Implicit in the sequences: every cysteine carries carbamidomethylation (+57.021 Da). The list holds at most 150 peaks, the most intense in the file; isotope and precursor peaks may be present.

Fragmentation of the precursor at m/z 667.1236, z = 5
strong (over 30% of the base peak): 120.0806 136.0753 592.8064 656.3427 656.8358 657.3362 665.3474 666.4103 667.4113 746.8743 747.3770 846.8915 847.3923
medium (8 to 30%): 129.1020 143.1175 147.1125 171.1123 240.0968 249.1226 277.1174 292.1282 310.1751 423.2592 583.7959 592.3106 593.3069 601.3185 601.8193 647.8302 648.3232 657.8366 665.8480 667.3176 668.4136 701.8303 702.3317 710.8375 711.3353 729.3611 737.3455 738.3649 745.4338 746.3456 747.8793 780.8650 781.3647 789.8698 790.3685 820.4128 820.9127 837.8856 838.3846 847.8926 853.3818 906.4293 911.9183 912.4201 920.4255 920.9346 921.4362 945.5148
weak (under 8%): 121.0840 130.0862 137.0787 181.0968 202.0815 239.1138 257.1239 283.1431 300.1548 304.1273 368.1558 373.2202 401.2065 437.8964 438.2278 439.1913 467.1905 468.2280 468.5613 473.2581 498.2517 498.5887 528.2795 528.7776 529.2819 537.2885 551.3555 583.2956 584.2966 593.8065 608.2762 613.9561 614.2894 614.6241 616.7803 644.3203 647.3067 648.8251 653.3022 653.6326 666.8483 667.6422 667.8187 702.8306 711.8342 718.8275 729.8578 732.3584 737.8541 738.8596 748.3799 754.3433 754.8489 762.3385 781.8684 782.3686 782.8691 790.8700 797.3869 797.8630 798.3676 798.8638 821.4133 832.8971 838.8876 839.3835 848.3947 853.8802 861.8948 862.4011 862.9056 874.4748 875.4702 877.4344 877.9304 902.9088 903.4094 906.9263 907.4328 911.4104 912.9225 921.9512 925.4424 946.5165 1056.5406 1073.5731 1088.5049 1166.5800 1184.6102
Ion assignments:
m/z 147.1125: y1
m/z 310.1751: y2
m/z 423.2592: y3
m/z 551.3555: y4
m/z 745.4338: y6
m/z 373.2202: y6++
m/z 874.4748: y7
m/z 945.5148: y8
m/z 473.2581: y8++
m/z 1073.5731: y9
m/z 537.2885: y9++
m/z 601.3185: y10++
m/z 665.3474: y11++
m/z 746.8743: y12++
m/z 498.2517: y12+++
m/z 820.4128: y13++
m/z 877.4344: y14++
m/z 171.1123: b2
m/z 300.1548: b3
m/z 401.2065: b4
m/z 644.3203: b6
m/z 710.8375: b12++
m/z 789.8698: b14++
m/z 846.8915: b15++
m/z 920.4255: b16++
m/z 613.9561: b16+++
m/z 129.1020: y1-H2O
m/z 130.0862: y1-NH3
m/z 1056.5406: y9-NH3
m/z 528.2795: y9-H2O++
m/z 528.7776: y9-NH3++
m/z 1184.6102: y10-NH3
m/z 592.3106: y10-H2O++
m/z 592.8064: y10-NH3++
m/z 656.3427: y11-H2O++
m/z 656.8358: y11-NH3++
m/z 738.3649: y12-NH3++
m/z 701.8303: b12-H2O++
m/z 737.3455: b13-H2O++
m/z 780.8650: b14-H2O++
m/z 837.8856: b15-H2O++
m/z 838.3846: b15-NH3++
m/z 911.9183: b16-NH3++
m/z 143.1175: a2
m/z 202.0815: internal-SN
m/z 249.1226: internal-FE-CO
m/z 257.1239: internal-QQ
m/z 277.1174: internal-FE
m/z 292.1282: internal-YQ
m/z 120.0806: imm. F
m/z 136.0753: imm. Y
m/z 121.0840: imm. F M+1
m/z 137.0787: imm. Y M+1
m/z 498.5887: y12+++ M+1
m/z 529.2819: y9-NH3++ M+1
m/z 593.3069: y10-NH3++ M+1
m/z 593.8065: y10-NH3++ M+2
m/z 601.8193: y10++ M+1
m/z 614.2894: b16+++ M+1
m/z 614.6241: b16+++ M+2
m/z 657.3362: y11-NH3++ M+1
m/z 657.8366: y11-NH3++ M+2
m/z 665.8480: y11++ M+1
m/z 702.3317: b12-H2O++ M+1
m/z 702.8306: b12-H2O++ M+2
m/z 711.3353: b12++ M+1
m/z 711.8342: b12++ M+2
m/z 737.8541: b13-H2O++ M+1
m/z 747.3770: y12++ M+1
m/z 747.8793: y12++ M+2
m/z 748.3799: y12++ M+3
m/z 781.3647: b14-H2O++ M+1
m/z 781.8684: b14-H2O++ M+2
m/z 782.3686: b14-H2O++ M+3
m/z 790.3685: b14++ M+1
m/z 790.8700: b14++ M+2
m/z 820.9127: y13++ M+1
m/z 821.4133: y13++ M+2
m/z 838.8876: b15-NH3++ M+1
m/z 839.3835: b15-NH3++ M+2
m/z 847.3923: b15++ M+1
m/z 847.8926: b15++ M+2
m/z 848.3947: b15++ M+3
m/z 875.4702: y7 M+1
m/z 877.9304: y14++ M+1
m/z 912.4201: b16-NH3++ M+1
m/z 912.9225: b16-NH3++ M+2
m/z 920.9346: b16++ M+1
m/z 921.4362: b16++ M+2
m/z 946.5165: y8 M+1
Putative IDs:
1. AVETKDERFEQSASNFYQQQAEGHKLYK	99%
Mods: none; Calculated mass: 3330.5905 Da; Error: -2.7 ppm; Bonds covered: 18 of 27; Source protein: Bridging integrator 2 (BIN2, Q9UBW5); Taxon: Homo sapiens; Observed mass: 3330.582 Da

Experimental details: Sample origin: Homo sapiens. The proteins were cleaved with trypsin. Fragmentation used: HCD.